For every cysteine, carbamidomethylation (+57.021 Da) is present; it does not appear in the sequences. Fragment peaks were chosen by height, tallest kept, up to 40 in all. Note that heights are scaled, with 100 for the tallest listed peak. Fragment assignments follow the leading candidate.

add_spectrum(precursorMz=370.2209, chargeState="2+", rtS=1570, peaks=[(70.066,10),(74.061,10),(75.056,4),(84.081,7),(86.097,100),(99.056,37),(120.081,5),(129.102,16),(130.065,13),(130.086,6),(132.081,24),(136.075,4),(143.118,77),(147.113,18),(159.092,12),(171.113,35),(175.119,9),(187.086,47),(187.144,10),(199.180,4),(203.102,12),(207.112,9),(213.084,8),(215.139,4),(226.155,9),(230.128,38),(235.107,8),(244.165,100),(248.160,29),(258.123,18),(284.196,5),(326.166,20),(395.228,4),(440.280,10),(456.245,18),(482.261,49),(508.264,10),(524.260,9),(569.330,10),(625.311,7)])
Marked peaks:
70.066 → Imm-P
84.081 → Imm-K-NH3
86.097 → Imm-L/I
129.102 → y1-H2O
130.086 → y1-NH3
143.118 → a2
147.113 → y1
171.113 → b2
226.155 → y2-H2O
244.165 → y2
284.196 → b3
456.245 → y4
569.330 → y5
Call: GILPDPK
Estimated probability: 0.90
Lower-ranked matches: none close
Modified residues: none
Precursor mass error: -0.5 ppm
Intensity explained: 50%
Cleavages seen: 4 of 6
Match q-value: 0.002
From protein: ADP/ATP translocase (PSYICH_LOCUS1589, A0A9P0G7R3)
Location: 201-207
Taxon: Psylliodes chrysocephalus
Neutral mass: 738.427 Da
Order not fixed by the main ion series: G1-I2, P4-D5

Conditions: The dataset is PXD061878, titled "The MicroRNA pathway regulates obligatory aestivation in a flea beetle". Sample from Psylliodes chrysocephalus. Sample conditions: material: whole body, adult females (pool of 4). Peptides were generated by digestion with trypsin. Mass spectrometer: Q Exactive. Fragmentation method: HCD.